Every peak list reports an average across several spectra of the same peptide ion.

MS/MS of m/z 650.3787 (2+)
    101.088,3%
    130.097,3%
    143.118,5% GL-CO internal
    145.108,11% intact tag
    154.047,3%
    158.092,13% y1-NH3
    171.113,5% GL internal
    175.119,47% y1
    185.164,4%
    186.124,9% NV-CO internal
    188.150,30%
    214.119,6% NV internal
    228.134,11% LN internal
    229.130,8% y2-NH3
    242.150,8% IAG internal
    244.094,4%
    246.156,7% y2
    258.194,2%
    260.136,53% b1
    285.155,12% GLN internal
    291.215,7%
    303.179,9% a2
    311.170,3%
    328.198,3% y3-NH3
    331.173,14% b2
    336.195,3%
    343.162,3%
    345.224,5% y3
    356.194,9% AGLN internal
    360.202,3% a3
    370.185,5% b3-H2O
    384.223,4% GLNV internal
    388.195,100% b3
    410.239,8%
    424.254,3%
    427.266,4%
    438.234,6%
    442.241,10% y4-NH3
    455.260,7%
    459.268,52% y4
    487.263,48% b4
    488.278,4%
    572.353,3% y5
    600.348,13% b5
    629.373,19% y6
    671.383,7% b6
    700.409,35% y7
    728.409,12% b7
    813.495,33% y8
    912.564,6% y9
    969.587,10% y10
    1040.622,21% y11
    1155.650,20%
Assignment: (itraq4)-DAGVIAGLNVAR
Probability: 0.99
PTMs: an iTRAQ 4-plex tag on the N-terminus
Elemental formula: C53[13C]3H98N17[15N]O17
Monoisotopic mass: 1298.7428 Da
Backbone bonds with an ion: 11 of 11
Residues the ladder does not order: none

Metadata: The analysed material came from Arabidopsis thaliana. Fragmentation = HCD.